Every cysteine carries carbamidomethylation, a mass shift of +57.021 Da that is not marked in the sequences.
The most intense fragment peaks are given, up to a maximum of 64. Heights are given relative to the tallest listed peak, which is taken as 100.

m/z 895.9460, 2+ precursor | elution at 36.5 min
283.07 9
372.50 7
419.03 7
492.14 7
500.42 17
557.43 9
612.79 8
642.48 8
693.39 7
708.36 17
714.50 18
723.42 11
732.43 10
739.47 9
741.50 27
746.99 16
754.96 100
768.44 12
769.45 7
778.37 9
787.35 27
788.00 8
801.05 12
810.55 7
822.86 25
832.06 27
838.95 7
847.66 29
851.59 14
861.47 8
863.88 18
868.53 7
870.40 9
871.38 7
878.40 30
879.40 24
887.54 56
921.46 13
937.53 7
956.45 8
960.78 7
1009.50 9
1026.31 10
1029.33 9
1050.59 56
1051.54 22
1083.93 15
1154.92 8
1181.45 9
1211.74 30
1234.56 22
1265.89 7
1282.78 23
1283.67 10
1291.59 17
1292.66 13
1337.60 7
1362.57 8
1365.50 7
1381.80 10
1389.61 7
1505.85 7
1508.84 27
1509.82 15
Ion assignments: 500.42 y(5) | 557.43 y(6) | 741.50 y(8) | 870.40 y(9) | 1154.92 y(12) | 1211.74 y(13) | 1282.78 y(14) | 1508.84 y(16) | 754.96 y(16)(2+) | 847.66 y(18)(2+) | 283.07 b(3) | 708.36 b(8) | 921.46 b(10) | 1050.59 b(11) | 1234.56 b(13) | 1291.59 b(14) | 1009.50 y(10)-NH3 | 1265.89 y(14)-NH3 | 492.14 b(5)-NH3 | 723.42 y(8)-H2O or b(16)(2+) | 1051.54 b(11) 13C | 1283.67 y(14) 13C | 1292.66 b(14) 13C | 1509.82 y(16) 13C
Assignment: PGQPEAGAGREPSGPGQAK
Chance of being right: 99%
Other possibilities: -
Modifications: none
Formula: C74H119N25O27
Calculated mass: 1789.8707 Da
Cleavages seen: 10 of 18
Measured neutral mass: 1789.877 Da
Peptide ends: one end was not made by the enzyme

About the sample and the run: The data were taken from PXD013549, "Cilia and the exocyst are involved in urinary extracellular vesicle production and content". Derived from Canis lupus familiaris. Experimental condition: strain: MDCK; material: extracellular vesicles from conditioned medium; medium: MEM with 5% exosome-depleted FBS; extract: ultracentrifugation pellet, tryptic digest. Proteins were subjected to digestion with trypsin. The instrument was LTQ Orbitrap Elite. Expect fragment mass errors of up to 0.5 m/z.